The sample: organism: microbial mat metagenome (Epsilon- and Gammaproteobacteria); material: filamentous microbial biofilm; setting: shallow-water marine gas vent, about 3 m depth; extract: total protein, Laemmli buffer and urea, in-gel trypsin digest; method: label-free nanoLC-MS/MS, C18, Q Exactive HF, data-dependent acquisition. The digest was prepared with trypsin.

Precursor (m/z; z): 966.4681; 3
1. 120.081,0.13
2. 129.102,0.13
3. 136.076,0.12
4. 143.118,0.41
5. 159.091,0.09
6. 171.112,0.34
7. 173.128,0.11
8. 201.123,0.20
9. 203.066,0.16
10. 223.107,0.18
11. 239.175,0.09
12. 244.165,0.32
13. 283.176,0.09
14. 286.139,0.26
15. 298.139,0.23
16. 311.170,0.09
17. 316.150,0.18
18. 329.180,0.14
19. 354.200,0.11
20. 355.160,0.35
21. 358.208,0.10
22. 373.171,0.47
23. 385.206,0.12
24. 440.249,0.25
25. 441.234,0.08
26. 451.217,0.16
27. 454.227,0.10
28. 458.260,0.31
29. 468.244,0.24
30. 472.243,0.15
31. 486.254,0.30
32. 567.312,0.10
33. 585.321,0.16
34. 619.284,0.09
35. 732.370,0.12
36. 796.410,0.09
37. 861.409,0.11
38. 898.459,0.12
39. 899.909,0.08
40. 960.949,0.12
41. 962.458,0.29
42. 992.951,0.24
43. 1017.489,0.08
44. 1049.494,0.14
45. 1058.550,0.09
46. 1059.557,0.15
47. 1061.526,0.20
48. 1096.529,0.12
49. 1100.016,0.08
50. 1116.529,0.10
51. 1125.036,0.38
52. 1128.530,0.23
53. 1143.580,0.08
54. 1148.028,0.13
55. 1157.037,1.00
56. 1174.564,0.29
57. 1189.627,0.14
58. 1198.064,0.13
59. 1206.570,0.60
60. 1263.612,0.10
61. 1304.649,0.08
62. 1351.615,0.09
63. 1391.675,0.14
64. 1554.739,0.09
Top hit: not identified
Precursor neutral mass: 2896.382 Da